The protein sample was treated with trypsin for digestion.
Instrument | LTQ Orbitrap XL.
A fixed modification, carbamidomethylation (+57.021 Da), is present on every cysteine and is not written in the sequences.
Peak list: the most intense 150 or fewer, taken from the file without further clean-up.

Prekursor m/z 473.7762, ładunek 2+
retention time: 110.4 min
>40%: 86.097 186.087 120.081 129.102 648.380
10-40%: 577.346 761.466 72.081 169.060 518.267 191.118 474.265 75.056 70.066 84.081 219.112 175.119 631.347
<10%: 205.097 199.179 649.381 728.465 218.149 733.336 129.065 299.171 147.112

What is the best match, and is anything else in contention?
1) GQIAGVFVR (prob. 99%)

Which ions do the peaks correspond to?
[(175.119, "y(1)"), (577.346, "y(5)"), (648.380, "y(6)"), (761.466, "y(7)"), (186.087, "b(2)"), (299.171, "b(3)"), (169.060, "b(2)-NH3"), (129.065, "AG internal"), (72.081, "imm. V"), (86.097, "imm. L/I"), (120.081, "imm. F"), (649.381, "y(6) iso1")]